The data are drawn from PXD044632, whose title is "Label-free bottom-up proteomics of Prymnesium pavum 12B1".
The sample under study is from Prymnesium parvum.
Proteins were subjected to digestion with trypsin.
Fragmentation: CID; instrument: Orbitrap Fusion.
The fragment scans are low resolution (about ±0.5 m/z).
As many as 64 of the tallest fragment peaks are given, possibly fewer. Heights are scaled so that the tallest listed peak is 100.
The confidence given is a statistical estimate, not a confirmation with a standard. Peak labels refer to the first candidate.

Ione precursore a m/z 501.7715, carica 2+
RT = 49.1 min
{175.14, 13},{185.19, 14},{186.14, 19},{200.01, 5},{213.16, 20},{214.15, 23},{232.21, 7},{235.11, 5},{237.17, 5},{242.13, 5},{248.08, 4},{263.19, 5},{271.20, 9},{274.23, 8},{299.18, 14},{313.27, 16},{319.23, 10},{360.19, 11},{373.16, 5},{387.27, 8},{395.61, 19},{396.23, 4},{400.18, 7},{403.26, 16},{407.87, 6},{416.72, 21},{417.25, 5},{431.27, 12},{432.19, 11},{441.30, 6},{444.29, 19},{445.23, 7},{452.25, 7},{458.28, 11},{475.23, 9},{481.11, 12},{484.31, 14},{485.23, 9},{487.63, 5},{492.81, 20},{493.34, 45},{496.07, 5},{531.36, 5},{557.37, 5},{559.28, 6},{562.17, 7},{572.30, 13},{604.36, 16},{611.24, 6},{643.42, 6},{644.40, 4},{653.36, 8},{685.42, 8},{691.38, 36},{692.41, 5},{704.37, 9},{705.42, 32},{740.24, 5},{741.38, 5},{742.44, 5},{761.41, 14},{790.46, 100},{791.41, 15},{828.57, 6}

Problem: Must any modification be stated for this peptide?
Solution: No.

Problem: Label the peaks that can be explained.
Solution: 175.14 y1; 360.19 y3; 431.27 y4; 691.38 y6; 790.46 y7; 213.16 b2; 441.30 b4; 572.30 b5; 643.42 b6; 828.57 b8; 271.20 y2-H2O; 185.19 a2; 492.81 p-H2O++; 692.41 y6 isotope; 791.41 y7 isotope

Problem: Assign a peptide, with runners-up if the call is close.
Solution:
  LVVEMAANR, 0.99